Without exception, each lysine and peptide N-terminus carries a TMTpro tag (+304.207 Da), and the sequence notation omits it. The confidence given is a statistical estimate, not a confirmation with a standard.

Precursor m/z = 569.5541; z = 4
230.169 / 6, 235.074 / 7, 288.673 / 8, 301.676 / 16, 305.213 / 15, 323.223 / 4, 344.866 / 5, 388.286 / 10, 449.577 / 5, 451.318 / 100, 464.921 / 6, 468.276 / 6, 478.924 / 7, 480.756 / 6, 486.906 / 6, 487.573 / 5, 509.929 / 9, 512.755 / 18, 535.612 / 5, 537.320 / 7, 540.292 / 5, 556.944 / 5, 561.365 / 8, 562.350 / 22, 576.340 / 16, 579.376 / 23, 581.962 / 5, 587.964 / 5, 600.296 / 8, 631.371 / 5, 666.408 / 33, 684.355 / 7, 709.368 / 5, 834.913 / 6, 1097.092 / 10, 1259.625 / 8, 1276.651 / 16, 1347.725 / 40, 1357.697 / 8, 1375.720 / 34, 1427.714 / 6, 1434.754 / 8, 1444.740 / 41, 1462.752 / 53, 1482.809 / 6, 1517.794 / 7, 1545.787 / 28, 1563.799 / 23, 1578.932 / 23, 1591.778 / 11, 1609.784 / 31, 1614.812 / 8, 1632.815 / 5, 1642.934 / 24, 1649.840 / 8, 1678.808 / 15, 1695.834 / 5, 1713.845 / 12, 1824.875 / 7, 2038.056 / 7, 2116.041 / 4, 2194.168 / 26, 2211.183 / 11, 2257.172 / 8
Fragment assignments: 451.318 -> y1; 579.376 -> y2; 666.408 -> y3; 576.340 -> b2; 288.673 -> b2²⁺; 1276.651 -> b8; 1375.720 -> b9; 1462.752 -> b10; 1609.784 -> b11; 1824.875 -> b13; 561.365 -> y2-H2O; 562.350 -> y2-NH3; 1259.625 -> b8-NH3; 1357.697 -> b9-H2O; 1444.740 -> b10-H2O; 1545.787 -> b11-CH4SO; 1591.778 -> b11-H2O; 1632.815 -> b12-CH4SO; 1678.808 -> b12-H2O; 1347.725 -> a9; 1434.754 -> a10; 235.074 -> SM(+15.99) internal; 305.213 -> cleaved tag
ID: RN(+0.98)QREETGVSM(+15.99)SQK
Probability: 75%
Other possibilities: R(+0.98)NQREETGVSM(+15.99)SQK - 20%
Too few site-determining ions to place the modification firmly.
Source protein: Mitochondrial import inner membrane translocase subunit Tim21 (Timm21, Q8CCM6) | Location: 85-98 | Observed mass: 2274.187 Da

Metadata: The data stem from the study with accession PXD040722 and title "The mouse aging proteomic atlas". Organism(s): Mus musculus. Sample details: strain: C57BL/6J; genotype: wild type; mixed in run: ages 6, 15, 24 and 30 months. The digesting enzyme was trypsin. Spectra from Orbitrap Fusion Lumos.